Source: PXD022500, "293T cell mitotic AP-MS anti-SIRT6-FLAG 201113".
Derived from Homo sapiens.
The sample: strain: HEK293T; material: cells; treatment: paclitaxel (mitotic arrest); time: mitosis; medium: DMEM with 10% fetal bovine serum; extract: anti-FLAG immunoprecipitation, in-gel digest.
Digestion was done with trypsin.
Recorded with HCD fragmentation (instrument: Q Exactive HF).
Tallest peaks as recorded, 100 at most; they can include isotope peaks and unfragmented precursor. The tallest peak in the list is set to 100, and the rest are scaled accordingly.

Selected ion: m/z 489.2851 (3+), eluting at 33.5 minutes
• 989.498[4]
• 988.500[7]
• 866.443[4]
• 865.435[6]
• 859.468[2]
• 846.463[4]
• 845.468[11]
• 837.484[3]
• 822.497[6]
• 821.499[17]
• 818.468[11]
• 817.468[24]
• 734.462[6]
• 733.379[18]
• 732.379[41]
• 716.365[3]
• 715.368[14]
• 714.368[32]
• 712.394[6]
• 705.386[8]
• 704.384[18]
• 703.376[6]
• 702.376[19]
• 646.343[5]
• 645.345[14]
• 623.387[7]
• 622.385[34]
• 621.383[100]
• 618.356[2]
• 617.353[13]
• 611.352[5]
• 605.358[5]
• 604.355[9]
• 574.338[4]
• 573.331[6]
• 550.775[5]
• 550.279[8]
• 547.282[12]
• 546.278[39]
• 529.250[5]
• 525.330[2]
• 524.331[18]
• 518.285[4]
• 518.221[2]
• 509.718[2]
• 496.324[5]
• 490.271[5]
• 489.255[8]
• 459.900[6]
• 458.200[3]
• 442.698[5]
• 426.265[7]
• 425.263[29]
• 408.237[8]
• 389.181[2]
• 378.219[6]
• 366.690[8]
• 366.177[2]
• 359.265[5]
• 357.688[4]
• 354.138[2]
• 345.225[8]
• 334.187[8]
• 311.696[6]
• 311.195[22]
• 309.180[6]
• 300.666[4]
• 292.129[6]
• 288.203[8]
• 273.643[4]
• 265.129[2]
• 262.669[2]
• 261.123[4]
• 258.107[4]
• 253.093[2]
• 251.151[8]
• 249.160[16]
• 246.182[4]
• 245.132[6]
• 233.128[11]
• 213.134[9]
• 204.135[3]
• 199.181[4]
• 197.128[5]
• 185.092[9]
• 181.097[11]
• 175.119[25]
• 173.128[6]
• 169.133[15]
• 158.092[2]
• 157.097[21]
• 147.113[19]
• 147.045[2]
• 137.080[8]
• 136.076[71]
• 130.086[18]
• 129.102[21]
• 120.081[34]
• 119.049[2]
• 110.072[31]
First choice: (+57.02)-RFQGVSLPVHLR (leaning, 70%); or anything else (doubtful, 30%)
Measured neutral mass: 1464.833 Da
Assignments: 110.072 (Imm-H), 120.081 (Imm-F), 129.102 (internal-GV-CO), 157.097 (internal-GV), 158.092 (y1-NH3), 169.133 (internal-PV-CO), 175.119 (y1), 197.128 (internal-PV), 213.134 (y3^2), 245.132 (b3^2), 251.151 (internal-HL), 262.669 (y4^2), 265.129 (b4-NH3^2), 273.643 (b4^2), 288.203 (y2), 311.195 (y5^2), 311.696 (y5^2 M+1), 334.187 (internal-PVH), 357.688 (b6-H2O^2), 366.690 (b6^2), 408.237 (y3-NH3), 425.263 (y3), 426.265 (y3 M+1), 518.285 (a4), 524.331 (y4), 525.330 (y4 M+1), 529.250 (b4-NH3), 546.278 (b4), 547.282 (b4 M+1), 604.355 (y5-NH3), 605.358 (y5-NH3 M+1), 617.353 (a5), 618.356 (a5 M+1), 621.383 (y5), 622.385 (y5 M+1), 623.387 (y5 M+2), 645.345 (b5), 646.343 (b5 M+1), 704.384 (a6), 705.386 (a6 M+1), 714.368 (b6-H2O), 715.368 (b6-H2O M+1), 732.379 (b6), 733.379 (b6 M+1), 734.462 (y6), 817.468 (a7), 818.468 (a7 M+1), 821.499 (y7), 822.497 (y7 M+1), 845.468 (b7)